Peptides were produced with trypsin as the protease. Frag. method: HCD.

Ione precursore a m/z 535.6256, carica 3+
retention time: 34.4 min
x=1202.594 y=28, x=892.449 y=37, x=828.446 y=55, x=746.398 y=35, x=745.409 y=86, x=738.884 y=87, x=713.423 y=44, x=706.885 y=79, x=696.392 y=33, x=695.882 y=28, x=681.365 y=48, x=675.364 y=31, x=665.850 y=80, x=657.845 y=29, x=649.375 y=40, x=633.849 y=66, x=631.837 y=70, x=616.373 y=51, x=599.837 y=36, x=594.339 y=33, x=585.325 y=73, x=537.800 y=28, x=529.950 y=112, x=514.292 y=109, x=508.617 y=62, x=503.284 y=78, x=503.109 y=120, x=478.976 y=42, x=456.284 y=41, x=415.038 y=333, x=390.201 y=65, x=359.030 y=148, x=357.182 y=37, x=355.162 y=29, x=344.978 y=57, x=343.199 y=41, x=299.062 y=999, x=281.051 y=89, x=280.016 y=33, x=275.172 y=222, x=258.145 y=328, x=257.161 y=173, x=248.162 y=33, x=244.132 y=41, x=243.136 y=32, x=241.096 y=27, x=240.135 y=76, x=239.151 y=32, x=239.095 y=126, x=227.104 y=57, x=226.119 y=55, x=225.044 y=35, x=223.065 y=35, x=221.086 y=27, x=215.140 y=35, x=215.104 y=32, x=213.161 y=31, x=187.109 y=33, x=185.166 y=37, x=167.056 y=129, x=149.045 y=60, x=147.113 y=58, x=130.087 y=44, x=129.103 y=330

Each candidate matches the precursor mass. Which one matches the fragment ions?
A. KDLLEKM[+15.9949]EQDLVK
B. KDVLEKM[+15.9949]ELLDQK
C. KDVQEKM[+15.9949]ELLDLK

(B)
Per candidate, the matched b and y ions number 4 for A, 16 for B and 7 for C.

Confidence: 0.99
Matched peaks: 129.10 -> y1-H2O, 130.09 -> y1-NH3, 147.11 -> y1, 226.12 -> b2-H2O, 227.10 -> b2-NH3, 243.14 -> y4-H2O^2+, 244.13 -> b2, 257.16 -> y2-H2O, 258.15 -> y2-NH3, 275.17 -> y2, 343.20 -> b3, 390.20 -> y3, 456.28 -> b4, 503.28 -> y4, 514.29 -> p-CH4SO^3+, 529.95 -> p-NH3^3+, 585.33 -> b5, 599.84 -> y10-CH4SO^2+, 616.37 -> y5, 631.84 -> y10^2+, 649.38 -> y11-CH4SO^2+, 665.85 -> b11^2+, 681.37 -> y11^2+, 696.39 -> b6-NH3, 706.89 -> y12-CH4SO^2+, 713.42 -> b6, 738.88 -> y12^2+, 745.41 -> y6, 828.45 -> y7-CH4SO, 892.45 -> y7